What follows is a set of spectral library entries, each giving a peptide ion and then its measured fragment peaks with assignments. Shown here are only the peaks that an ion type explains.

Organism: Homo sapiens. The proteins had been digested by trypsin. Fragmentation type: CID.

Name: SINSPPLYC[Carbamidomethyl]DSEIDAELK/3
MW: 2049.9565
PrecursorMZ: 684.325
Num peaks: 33
70.064 14 imm(P)
86.096 15 imm(L/I)
87.055 14 imm(N)
129.101 14 y1-H2O
133.043 14 imm(C(cam))
136.075 50 imm(Y)
173.128 100 a2
201.125 40 b2
202.083 12 int. NS
276.067 36 int. C[Carbamidomethyl]D
308.196 24 int. PPL
315.165 38 b3
371.228 11 y3-H2O
389.241 22 y3
402.200 18 b4
460.279 17 y4
481.241 14 b5-H2O
575.299 45 y5
590.264 33 y10^2
671.788 28 y11^2
681.394 14 a7
688.387 44 y6
691.380 21 b7-H2O
709.386 24 b7
816.886 15 y14-NH3^2
817.427 18 y7
825.386 42 y14^2
868.908 13 y15^2
872.446 12 b8
904.460 43 y8
1019.493 16 y9
1179.533 15 y10
1346.560 15 b12-NH3
Probability: 0.99

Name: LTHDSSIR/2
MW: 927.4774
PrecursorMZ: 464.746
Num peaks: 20
86.096 27 imm(L/I)
110.070 18 imm(H)
158.093 5 y1-NH3
175.118 11 y1
187.145 13 a2
215.138 22 b2
239.114 5 int. TH
334.191 5 b3-H2O
352.199 9 b3
357.680 100 y6^2
358.207 5 y3-NH3
375.237 11 y3
399.198 7 y7-H2O^2
408.206 36 y7^2
455.741 33 prec-H2O^2
462.271 10 y4
467.221 14 b4
577.292 69 y5
714.353 32 y6
815.403 7 y7
Probability: 0.99

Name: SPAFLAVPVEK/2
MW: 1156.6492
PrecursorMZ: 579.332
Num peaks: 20
72.081 63 imm(V)
86.098 29 imm(L/I)
120.082 38 imm(F)
129.102 17 y1-H2O
157.095 46 a2
185.093 44 b2
238.117 33 b3-H2O
256.129 40 b3
375.200 60 a4
403.197 37 b4
472.275 63 y4
516.279 19 b5
535.820 50 y10^2
569.304 24 b6-H2O
571.341 26 y5
642.379 38 y6
668.382 51 b7-H2O
755.461 100 y7
902.545 24 y8
973.570 18 y9
Probability: 0.99